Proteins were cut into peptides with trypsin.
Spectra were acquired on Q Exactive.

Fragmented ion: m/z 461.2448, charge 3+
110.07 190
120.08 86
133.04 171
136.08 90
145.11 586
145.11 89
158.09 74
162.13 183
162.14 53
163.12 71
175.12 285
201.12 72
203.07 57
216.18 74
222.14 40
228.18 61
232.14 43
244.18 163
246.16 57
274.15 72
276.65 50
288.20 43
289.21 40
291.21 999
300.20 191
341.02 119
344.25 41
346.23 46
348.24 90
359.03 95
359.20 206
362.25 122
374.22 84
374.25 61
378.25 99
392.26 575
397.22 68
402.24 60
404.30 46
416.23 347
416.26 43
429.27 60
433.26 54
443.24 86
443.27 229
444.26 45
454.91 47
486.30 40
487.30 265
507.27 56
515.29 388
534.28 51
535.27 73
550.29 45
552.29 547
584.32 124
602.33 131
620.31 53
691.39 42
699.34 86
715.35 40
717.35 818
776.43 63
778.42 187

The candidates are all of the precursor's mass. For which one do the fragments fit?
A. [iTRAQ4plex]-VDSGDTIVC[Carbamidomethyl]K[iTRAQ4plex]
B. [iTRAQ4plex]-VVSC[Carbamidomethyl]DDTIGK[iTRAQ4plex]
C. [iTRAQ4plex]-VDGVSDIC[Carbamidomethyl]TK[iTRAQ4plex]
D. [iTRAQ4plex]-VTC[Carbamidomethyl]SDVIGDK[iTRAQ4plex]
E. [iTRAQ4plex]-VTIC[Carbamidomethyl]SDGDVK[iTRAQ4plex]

Answer: C, [iTRAQ4plex]-VDGVSDIC[Carbamidomethyl]TK[iTRAQ4plex].

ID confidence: near certain
Peak assignments: 291.21 y1; 392.26 y2; 552.29 y3; 276.65 y3²⁺; 244.18 b1; 359.20 b2; 416.23 b3; 515.29 b4; 602.33 b5; 717.35 b6; 374.25 y2-H2O; 534.28 y3-H2O; 535.27 y3-NH3; 584.32 b5-H2O; 699.34 b6-H2O; 216.18 a1; 487.30 a4; 203.07 internal SD; 133.04 Imm-C(cam); 145.11 intact tag